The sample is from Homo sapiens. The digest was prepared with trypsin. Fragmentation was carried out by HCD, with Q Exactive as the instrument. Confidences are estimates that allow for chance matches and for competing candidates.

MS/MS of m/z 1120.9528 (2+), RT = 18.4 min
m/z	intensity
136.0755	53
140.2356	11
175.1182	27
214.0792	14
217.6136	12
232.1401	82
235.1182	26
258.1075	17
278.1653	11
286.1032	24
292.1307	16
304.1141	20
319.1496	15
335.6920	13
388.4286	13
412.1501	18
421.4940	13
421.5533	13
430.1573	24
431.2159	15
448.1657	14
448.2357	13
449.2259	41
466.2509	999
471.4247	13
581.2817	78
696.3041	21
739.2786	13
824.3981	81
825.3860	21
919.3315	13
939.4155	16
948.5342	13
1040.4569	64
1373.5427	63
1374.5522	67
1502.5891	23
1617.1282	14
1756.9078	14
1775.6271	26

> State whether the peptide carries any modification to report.
No.

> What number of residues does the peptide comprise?
A total of 20 residues.

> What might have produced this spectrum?
GSSTDYQESMDTDKDDPHGR
Certainty: almost certain

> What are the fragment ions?
imm Y at 136.0755, y(1) at 175.1182, b(3)-18 at 214.0792, y(2) at 232.1401, int(PH) at 235.1182, int(QE) at 258.1075, int(STD-18) at 286.1032, int(YQ) at 292.1307, int(STD) at 304.1141, b(5)-18 at 430.1573, b(5) at 448.1657, y(4)-17 at 449.2259, y(4) at 466.2509, y(5) at 581.2817, y(6) at 696.3041, b(7) at 739.2786, y(7) at 824.3981, y(8) at 939.4155, y(9) at 1040.4569, y(13) at 1502.5891, b(16) at 1775.6271

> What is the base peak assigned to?
Peak at m/z 466.2509, assigned y(4): the last 4 residues (PHGR), charge 1+.

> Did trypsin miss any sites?
Count: 1. Location: after K14.